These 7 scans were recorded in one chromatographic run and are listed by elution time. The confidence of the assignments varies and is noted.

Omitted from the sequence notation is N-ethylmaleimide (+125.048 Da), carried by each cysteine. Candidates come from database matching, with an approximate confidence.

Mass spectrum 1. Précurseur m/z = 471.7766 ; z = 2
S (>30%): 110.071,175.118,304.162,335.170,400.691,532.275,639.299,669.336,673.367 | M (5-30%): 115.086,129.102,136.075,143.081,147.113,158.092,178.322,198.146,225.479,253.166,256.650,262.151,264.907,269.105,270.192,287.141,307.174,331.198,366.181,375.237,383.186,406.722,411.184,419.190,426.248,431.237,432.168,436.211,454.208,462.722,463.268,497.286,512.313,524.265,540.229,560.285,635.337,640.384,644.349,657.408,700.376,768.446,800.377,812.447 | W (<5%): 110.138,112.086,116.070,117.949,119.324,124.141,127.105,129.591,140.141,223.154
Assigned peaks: 175.118 [y(1) +R]; 431.237 [y(4) +GAQ]; 560.285 [y(5) +E]; 673.367 [y(6) +I]; 270.192 [b(2) +LR]; 512.313 [b(4) +IE]; 640.384 [b(6) +GA]; 768.446 [b(7) +Q]; 158.092 [y(1)-NH3]; 812.447 [y(7)-NH3]; 406.722 [y(7)-NH3++]; 253.166 [b(2)-NH3]; 463.268 [precursor-NH3++]; 112.086 [Imm-R-NH3]
Proposed sequence: LRIEGAQR, 75% / other, 25%
Probably co-isolated: AAMHLDER (2+), giving 143.081 [b(2)]; 304.162 [y(2)]; 411.184 [b(4)]; 419.190 [y(3)]; 524.265 [b(5)]; 532.275 [y(4)]; 639.299 [b(6)]; 669.336 [y(5)]; 800.377 [y(6)]

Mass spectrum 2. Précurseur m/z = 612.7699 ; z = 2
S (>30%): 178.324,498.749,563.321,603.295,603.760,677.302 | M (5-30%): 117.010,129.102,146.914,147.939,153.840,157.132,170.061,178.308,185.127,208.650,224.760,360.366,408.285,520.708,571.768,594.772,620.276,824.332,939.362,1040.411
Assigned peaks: no assignments
Proposed sequence: unknown

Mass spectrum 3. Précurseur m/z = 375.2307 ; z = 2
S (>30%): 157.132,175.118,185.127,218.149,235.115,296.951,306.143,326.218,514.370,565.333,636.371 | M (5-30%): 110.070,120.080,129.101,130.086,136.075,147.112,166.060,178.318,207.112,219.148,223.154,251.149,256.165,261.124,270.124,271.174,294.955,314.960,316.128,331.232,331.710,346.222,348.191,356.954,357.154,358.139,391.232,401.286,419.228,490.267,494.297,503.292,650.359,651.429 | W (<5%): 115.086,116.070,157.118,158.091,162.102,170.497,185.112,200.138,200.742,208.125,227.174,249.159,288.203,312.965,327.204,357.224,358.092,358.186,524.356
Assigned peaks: 147.112 [y(1) +K]; 218.149 [y(2) +A]; 331.232 [y(3) +L]; 494.297 [y(4) +Y]; 565.333 [y(5) +A]; 636.371 [y(6) +A]; 185.127 [b(2) +LA]; 256.165 [b(3) +A]; 419.228 [b(4) +Y]; 129.101 [y(1)-H2O]; 130.086 [y(1)-NH3]; 200.138 [y(2)-H2O]; 157.132 [a(2)]; 391.232 [a(4)]; 306.143 [int AAY]; 348.191 [int AYL]; 136.075 [Imm-Y]
Proposed sequence: LAAYLAK, 95%

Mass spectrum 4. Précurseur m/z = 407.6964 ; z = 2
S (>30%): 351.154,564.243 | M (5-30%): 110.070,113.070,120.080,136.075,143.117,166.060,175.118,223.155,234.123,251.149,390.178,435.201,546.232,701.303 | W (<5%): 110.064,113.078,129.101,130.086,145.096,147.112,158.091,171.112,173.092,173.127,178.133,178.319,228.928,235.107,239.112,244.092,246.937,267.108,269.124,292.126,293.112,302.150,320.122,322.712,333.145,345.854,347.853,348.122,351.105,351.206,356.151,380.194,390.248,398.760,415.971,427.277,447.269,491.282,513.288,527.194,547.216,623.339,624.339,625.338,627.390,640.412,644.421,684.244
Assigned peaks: no assignments
Proposed sequence: none found

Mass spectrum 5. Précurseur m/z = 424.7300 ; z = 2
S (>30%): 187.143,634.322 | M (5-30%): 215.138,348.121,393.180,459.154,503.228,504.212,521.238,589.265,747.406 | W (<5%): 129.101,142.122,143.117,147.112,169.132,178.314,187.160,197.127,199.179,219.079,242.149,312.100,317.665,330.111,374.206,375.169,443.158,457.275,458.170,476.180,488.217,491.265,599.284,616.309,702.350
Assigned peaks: no assignments
Proposed sequence: unassigned

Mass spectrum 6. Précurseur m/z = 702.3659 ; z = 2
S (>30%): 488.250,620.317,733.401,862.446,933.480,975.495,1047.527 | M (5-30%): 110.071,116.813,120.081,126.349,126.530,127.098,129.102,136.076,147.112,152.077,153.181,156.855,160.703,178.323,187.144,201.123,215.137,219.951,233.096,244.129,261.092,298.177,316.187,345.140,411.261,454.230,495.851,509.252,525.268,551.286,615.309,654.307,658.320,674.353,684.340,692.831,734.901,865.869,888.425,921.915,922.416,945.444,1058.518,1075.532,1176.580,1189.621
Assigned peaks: 620.317 [y(5)]; 733.401 [y(6) +L]; 862.446 [y(7) +E]; 933.480 [y(8) +A]; 1047.527 [y(9) +N]; 244.129 [b(3) +SGV]; 454.230 [b(5)-NH3]; 525.268 [b(6)-NH3]; 654.307 [b(7)-NH3]; 120.081 [Imm-F]
Proposed sequence: SGVLNAELPFNSR, 99%

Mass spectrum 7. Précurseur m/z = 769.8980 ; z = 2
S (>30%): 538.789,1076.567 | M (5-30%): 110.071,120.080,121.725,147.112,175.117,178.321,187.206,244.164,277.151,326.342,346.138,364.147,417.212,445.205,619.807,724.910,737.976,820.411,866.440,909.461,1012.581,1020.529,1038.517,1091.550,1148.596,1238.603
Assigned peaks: 147.112 [y(1) +K]; 244.164 [y(2) +P]; 866.440 [y(7)]; 1076.567 [y(9) +PL]; 538.789 [y(9)++]; 364.147 [b(3) +FDT]; 820.411 [b(7)]; 1012.581 [y(9)-CH4SO]; 346.138 [b(3)-H2O]; 445.205 [b(4)-H2O]; 120.080 [Imm-F]
Proposed sequence: FDTVPLFM[Oxidation]QSLPK, 95%

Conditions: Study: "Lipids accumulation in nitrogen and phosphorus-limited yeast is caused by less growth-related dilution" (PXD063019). Species listed for the study: Yarrowia lipolytica and Rhodotorula toruloides. Sample conditions: strain: IFO0880; material: cells; method: label-free data-dependent acquisition, Orbitrap Fusion Lumos. For digestion, trypsin was used. Peptide fragmentation: HCD.